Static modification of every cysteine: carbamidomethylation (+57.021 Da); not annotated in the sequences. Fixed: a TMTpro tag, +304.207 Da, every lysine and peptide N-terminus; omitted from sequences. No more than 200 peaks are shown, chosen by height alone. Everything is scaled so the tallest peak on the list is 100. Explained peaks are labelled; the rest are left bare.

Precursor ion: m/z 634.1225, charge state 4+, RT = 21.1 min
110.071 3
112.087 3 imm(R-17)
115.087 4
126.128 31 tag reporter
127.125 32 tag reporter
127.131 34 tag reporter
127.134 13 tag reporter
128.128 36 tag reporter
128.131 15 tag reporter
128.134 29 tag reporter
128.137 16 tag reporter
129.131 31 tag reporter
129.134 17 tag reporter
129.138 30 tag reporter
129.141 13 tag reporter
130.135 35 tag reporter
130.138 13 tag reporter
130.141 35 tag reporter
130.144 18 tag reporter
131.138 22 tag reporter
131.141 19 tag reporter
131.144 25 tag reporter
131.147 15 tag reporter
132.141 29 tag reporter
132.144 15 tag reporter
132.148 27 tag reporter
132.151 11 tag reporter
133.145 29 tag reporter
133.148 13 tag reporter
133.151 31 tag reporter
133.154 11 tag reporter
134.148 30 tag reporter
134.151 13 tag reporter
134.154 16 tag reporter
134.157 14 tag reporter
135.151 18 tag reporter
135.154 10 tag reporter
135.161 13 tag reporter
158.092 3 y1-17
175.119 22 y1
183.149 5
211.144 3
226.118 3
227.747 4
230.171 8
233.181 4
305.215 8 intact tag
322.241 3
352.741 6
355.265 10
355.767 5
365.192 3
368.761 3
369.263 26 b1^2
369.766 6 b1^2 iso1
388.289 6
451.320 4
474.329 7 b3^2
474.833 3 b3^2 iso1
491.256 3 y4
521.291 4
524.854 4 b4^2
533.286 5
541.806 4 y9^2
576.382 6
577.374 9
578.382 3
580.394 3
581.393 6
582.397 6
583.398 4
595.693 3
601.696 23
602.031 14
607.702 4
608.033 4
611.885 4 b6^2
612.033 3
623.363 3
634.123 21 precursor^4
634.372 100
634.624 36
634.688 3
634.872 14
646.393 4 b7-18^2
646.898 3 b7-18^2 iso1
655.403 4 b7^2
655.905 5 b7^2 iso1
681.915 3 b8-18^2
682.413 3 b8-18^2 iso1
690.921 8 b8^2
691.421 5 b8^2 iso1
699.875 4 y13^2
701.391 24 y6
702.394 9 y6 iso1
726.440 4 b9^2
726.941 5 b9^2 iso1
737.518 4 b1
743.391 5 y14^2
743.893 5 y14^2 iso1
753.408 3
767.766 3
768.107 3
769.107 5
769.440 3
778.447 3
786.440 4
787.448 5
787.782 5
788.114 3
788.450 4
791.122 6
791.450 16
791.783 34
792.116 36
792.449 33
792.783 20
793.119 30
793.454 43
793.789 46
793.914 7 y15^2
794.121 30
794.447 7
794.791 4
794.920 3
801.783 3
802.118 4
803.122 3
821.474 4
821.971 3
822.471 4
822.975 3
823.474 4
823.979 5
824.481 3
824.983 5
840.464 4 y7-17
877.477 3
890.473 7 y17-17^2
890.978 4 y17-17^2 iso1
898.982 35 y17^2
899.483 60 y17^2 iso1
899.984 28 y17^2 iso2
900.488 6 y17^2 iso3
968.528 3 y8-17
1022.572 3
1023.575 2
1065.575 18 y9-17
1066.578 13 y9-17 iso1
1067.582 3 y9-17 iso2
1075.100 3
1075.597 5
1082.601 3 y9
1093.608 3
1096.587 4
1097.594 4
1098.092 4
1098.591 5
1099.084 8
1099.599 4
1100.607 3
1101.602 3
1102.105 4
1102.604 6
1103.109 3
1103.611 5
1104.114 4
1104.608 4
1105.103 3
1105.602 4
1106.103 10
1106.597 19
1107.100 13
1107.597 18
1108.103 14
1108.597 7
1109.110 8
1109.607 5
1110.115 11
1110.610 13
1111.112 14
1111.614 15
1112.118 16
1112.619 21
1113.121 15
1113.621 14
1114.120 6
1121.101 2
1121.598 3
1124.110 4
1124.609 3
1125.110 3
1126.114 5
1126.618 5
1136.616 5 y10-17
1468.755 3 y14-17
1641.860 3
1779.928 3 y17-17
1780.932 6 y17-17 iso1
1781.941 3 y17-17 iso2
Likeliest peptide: KPLTSSSAAPQRPISTQR - 99%
PTMs: only the fixed ones
Chemical formula: C97[13C]14H191N29[15N]4O33
Calculated mass: 2532.4633 Da
Precursor mass error: -1.0 ppm
Explained intensity: 53%
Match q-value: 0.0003
Order taken from the database: P2-L3, P10-R12, P13-I14, S15-Q17

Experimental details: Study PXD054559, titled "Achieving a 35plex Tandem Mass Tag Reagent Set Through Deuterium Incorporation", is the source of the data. The biological source of the sample is Homo sapiens. Sample conditions: material: cells. The sample was digested using trypsin. MS2 fragmentation method: HCD.